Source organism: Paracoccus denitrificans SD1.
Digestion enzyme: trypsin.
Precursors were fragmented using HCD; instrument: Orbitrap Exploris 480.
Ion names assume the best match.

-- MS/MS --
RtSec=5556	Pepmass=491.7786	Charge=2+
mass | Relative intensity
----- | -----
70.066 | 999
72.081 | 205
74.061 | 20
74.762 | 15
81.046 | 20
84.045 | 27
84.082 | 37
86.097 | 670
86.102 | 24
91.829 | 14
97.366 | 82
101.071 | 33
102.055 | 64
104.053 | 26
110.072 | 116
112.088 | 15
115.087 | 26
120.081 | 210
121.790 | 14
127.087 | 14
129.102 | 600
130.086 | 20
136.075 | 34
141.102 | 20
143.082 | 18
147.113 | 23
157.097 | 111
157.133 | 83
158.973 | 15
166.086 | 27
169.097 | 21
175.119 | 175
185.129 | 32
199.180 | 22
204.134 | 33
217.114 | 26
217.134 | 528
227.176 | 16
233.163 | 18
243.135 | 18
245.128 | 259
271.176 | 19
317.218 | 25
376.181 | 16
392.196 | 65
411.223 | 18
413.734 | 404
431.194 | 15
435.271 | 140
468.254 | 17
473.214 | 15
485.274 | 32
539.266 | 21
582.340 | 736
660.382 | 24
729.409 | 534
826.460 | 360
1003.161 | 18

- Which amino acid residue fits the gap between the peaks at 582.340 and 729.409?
  The step is 147.069; phenylalanine (F) has residue mass 147.068 and matches it.

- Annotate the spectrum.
  175.119 is y1 +R | 435.271 is y3 +FI | 582.340 is y4 +F | 729.409 is y5 +F | 826.460 is y6 +P | 413.734 is y6^2+ | 157.097 is b2 +GV | 271.176 is y2-NH3 | 129.102 is a2 | 217.134 is internal-PF-CO | 245.128 is internal-PF | 392.196 is internal-PFF | 539.266 is internal-PFFF | 70.066 is immonium P | 72.081 is immonium V | 86.097 is immonium L/I | 112.088 is immonium R-NH3 | 120.081 is immonium F

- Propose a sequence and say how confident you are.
  1. GVPFFFIR, 0.99